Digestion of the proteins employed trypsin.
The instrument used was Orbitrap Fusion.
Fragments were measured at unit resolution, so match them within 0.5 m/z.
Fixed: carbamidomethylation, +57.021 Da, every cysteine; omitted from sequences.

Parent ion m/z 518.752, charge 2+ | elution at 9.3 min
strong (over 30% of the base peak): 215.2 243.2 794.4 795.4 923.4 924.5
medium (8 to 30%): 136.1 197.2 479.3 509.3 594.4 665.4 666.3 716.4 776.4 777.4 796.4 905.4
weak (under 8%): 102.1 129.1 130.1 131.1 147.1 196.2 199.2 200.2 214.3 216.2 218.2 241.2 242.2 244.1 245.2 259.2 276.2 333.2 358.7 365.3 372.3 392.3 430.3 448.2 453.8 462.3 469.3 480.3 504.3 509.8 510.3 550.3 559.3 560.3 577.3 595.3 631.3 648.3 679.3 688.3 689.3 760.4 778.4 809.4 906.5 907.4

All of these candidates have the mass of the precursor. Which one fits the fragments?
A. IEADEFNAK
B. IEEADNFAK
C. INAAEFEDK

B = IEEADNFAK.

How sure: 99%
Annotation: y1-18 = 129.1; y1 = 147.1; a2 = 215.2; y2 = 218.2; b2 = 243.2; y6^2+ = 333.2; y3 = 365.3; b3 = 372.3; y4 = 479.3; y4 isotope = 480.3; prec-18^2+ = 509.8; y5-17 = 577.3; y5 = 594.4; y5 isotope = 595.3; y6-17 = 648.3; y6 = 665.4; y6 isotope = 666.3; y7-18 = 776.4; y7 = 794.4; y7 isotope = 795.4; y8-18 = 905.4; y8 = 923.4; y8 isotope = 924.5